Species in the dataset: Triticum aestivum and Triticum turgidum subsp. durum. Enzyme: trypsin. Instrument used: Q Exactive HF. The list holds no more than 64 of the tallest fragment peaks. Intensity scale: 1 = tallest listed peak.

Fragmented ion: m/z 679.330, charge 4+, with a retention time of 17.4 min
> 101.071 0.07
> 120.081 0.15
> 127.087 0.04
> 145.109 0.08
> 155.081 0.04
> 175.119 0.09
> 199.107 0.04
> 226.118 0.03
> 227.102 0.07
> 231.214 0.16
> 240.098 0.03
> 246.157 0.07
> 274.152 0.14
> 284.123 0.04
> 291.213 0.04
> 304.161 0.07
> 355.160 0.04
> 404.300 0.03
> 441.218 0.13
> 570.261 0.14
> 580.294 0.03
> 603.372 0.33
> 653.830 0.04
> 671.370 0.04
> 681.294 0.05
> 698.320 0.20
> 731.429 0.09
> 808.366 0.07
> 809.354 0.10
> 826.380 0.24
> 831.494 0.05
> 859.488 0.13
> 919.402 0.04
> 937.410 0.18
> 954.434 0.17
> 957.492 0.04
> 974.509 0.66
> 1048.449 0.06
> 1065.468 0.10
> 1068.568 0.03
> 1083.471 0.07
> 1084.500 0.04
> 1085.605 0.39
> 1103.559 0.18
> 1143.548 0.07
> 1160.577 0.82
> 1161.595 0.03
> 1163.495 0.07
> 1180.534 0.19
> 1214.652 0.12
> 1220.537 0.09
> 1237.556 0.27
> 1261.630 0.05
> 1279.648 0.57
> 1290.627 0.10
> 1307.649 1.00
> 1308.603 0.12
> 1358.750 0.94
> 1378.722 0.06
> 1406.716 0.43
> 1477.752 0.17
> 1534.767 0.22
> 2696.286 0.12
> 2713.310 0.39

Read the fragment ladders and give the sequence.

Precursor neutral mass is 2713.291 Da (m/z 679.330, charge state 4+).

y series, read from the C-terminus, beginning at water plus a proton (19.018):
y1 175.119: +156.101 = R
y2 304.161: +129.042 = E
y3 441.218: +137.057 = H
y4 570.261: +129.043 = E
y5 698.320: +128.059 = Q
y6 826.380: +128.060 = Q
y7 954.434: +128.054 = Q
y8 1083.471: +129.037 = E
y9 1180.534: +97.063 = P
y10 1237.556: +57.022 = G
y11 1308.603: +71.047 = A
Difference between MH+ and the last y ion: 1405.70 = a gap, left open

b-ion series, N-terminus onward, starting at 1.007 (a proton):
b(n) 603.372: +602.365 = a gap that fits K(+144.10) + W, after taking off the terminal +144.10 (order open)
b(n) 731.429: +128.057 = Q
b(n) 859.488: +128.059 = Q
b(n) 974.509: +115.021 = D
b(n) 1103.559: +129.050 = E
b(n) 1160.577: +57.018 = G
b(n) 1307.649: +147.072 = F
b(n) 1406.716: +99.067 = V
b(n) 1477.752: +71.036 = A
b(n) 1534.767: +57.015 = G

That gives <gap 602.365>QQDEGFVAGPEQQQEHER; these steps do not settle the rest.

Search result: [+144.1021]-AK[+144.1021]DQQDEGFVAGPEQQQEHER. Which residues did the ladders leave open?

602.365: [+144.1021]-AK[+144.1021]D, 602.363 by calculation
Total: 2713.294 Da calculated, 2713.291 Da from the precursor.

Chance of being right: 99%
Peak assignments:
imm Q 101.071
imm F 120.081
int. GP-28 127.087
cleaved tag 145.109
int. GP 155.081
y1 175.119
int. PE-28 199.107
int. AGP 226.118
int. PE 227.102
int. GPE 284.123
y2 304.161
int. PEQ 355.160
y3 441.218
y4 570.261
b3 603.372
y5-17 681.294
y5 698.320
b4 731.429
y6-18 808.366
y6-17 809.354
y6 826.380
a5 831.494
b5 859.488
y16-18^2 919.402
y7-17 937.410
y7 954.434
b6-17 957.492
b6 974.509
y8-18 1065.468
y8 1083.471
b7 1103.559
b8-17 1143.548
b8 1160.577
y9-17 1163.495
y9 1180.534
y10-17 1220.537
y10 1237.556
a9 1279.648
b9-17 1290.627
b9 1307.649
y11 1308.603
a10 1378.722
b10 1406.716
b11 1477.752
b12 1534.767